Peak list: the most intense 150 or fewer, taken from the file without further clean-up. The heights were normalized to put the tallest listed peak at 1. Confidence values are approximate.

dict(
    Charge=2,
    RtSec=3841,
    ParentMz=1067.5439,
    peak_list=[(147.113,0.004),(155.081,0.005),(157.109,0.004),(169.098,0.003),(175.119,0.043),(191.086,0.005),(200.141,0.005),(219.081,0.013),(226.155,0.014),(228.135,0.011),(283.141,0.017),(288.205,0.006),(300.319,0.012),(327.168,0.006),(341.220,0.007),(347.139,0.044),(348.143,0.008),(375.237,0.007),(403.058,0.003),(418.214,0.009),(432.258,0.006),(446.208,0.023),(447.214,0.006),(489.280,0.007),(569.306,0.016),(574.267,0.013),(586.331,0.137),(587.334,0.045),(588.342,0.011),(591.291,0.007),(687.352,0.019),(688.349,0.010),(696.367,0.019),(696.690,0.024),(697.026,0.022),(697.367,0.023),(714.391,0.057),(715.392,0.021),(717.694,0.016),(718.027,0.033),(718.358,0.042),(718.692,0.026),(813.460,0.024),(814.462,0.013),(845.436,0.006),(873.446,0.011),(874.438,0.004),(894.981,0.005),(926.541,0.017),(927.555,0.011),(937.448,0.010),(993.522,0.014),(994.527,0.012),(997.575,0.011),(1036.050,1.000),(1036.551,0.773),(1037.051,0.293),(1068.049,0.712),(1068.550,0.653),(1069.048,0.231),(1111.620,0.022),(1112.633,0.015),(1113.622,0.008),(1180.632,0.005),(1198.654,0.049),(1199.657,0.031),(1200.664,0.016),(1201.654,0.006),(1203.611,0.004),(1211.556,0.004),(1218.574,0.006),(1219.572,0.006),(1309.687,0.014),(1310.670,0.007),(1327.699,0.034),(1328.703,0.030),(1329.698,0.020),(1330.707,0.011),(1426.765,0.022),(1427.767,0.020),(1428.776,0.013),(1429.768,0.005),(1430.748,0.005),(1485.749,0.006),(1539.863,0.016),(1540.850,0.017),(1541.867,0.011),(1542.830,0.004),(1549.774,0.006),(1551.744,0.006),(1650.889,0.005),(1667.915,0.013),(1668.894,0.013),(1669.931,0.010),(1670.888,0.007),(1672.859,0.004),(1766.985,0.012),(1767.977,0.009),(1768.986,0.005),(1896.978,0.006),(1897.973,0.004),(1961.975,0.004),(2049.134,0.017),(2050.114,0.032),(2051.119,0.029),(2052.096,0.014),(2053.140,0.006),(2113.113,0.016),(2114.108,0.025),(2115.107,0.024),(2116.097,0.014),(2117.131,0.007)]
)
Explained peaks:
- y1 +R, 175.119
- y3 +VT, 375.237
- y6 +NPQ, 714.391
- y7 +V, 813.460
- y8 +L, 926.541
- y13, 1485.749
- y1-H2O, 157.109
- y6-H2O, 696.367
- y6-NH3, 697.367
- y6 13C, 715.392
- y7 13C, 814.462
Suggested sequence: VFVSTDDLLDCLVNPQVTR
Confidence: 60%
Measured neutral mass: 2133.073 Da

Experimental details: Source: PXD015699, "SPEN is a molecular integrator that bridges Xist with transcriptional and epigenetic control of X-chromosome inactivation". The sample derives from Mus musculus. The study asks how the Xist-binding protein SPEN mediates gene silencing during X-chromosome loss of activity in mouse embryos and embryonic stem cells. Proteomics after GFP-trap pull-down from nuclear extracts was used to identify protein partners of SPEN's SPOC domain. Sample conditions: material: nuclear extract; extract: GFP-trap immunoprecipitate. Digest: trypsin. The mass spectrometer used was Q Exactive HF-X, with HCD as the fragmentation method.